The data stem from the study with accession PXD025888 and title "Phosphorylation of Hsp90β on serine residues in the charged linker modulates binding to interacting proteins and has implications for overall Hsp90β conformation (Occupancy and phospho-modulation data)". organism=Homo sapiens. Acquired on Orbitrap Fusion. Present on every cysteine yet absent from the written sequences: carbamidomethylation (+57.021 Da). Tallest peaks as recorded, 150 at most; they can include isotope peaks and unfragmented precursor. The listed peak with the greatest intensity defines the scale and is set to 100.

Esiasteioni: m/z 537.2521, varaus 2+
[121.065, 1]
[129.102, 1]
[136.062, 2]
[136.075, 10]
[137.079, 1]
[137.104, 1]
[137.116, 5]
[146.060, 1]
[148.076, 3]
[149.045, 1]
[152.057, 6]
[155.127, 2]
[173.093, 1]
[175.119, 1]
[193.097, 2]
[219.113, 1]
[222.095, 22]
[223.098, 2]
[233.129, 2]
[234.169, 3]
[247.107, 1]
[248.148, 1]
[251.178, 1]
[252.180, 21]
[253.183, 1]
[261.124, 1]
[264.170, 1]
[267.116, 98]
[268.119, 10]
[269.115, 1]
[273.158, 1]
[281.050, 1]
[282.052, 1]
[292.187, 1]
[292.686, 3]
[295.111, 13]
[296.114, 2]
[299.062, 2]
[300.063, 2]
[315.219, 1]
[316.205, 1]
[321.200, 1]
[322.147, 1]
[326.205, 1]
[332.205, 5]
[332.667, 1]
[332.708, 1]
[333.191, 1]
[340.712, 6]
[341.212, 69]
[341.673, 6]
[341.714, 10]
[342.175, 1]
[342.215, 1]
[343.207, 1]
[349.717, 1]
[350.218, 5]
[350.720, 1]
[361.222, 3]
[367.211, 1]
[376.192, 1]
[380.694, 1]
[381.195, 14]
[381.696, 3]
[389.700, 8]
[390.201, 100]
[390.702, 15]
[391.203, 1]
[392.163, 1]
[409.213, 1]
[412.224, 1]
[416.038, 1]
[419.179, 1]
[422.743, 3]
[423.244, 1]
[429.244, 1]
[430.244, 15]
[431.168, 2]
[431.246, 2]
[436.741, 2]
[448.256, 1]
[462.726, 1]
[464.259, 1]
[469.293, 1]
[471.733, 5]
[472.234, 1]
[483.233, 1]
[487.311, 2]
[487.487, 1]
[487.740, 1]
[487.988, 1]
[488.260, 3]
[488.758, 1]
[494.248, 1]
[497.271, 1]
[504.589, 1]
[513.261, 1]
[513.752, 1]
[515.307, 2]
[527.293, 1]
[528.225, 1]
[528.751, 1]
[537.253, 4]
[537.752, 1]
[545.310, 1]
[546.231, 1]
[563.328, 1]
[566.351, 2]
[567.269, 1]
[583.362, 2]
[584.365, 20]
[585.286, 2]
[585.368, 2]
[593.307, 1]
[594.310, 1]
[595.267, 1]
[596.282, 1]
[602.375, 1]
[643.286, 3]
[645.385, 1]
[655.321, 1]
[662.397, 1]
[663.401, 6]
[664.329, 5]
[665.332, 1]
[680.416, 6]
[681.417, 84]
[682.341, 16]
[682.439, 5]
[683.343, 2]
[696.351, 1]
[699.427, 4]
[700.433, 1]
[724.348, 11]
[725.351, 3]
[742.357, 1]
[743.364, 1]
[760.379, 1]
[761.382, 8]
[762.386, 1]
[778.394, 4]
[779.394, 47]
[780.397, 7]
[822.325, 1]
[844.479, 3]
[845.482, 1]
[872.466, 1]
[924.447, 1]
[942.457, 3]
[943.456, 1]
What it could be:
- MYPPR[Label:13C(6)15N(4)]S[Phospho]PK[Label:13C(6)15N(2)] (prob. 99%)
Modified residues: a heavy SILAC label on R5, phosphorylation on S6 and a heavy SILAC label on K8
Calculated mass: 1072.4896 Da
Intensity explained: 80%
Bonds covered: 7 of 7
From protein: Ataxin-2-like protein (ATXN2L, Q8WWM7)
Position in protein: 444-451
Residues the ladder does not order: none
Labelled peaks: 155.127 y1, 252.180 y2, 419.179 y3, 585.286 y4, 682.341 y5, 341.673 y5^2, 779.394 y6, 390.201 y6^2, 942.457 y7, 471.733 y7^2, 295.111 b2, 392.163 b3, 655.321 b5, 822.325 b6, 137.116 y1-H2O, 234.169 y2-H2O, 321.200 y3-H3PO4, 487.311 y4-H3PO4, 567.269 y4-H2O, 584.365 y5-H3PO4, 664.329 y5-H2O, 292.686 y5-H3PO4^2, 332.667 y5-H2O^2, 681.417 y6-H3PO4, 761.382 y6-H2O, 341.212 y6-H3PO4^2, 381.195 y6-H2O^2, 844.479 y7-H3PO4, 924.447 y7-H2O, 422.743 y7-H3PO4^2, 462.726 y7-H2O^2, 724.348 b6-H3PO4, 267.116 a2, 488.260 prec-H3PO4^2, 537.253 prec^2, 233.129 internal YP-CO, 261.124 internal YP, 264.170 internal PR[Label:13C(6)15N(4)], 361.222 internal PPR[Label:13C(6)15N(4)], 431.168 internal PR[Label:13C(6)15N(4)]S[Phospho], 528.225 internal PPR[Label:13C(6)15N(4)]S[Phospho], 136.075 immonium Y, 137.079 immonium Y 13C, 253.183 y2 13C, 268.119 a2 13C, 296.114 b2 13C, 341.714 y6-H3PO4^2 13C, 342.175 y5^2 13C, 342.215 y6-H3PO4^2 13C2, 381.696 y6-H2O^2 13C, 390.702 y6^2 13C, 391.203 y6^2 13C2, 423.244 y7-H3PO4^2 13C, 472.234 y7^2 13C, 488.758 prec-H3PO4^2 13C, 537.752 prec^2 13C, 585.368 y5-H3PO4 13C, 665.332 y5-H2O 13C, 683.343 y5 13C, 725.351 b6-H3PO4 13C, 762.386 y6-H2O 13C, 780.397 y6 13C, 845.482 y7-H3PO4 13C, 943.456 y7 13C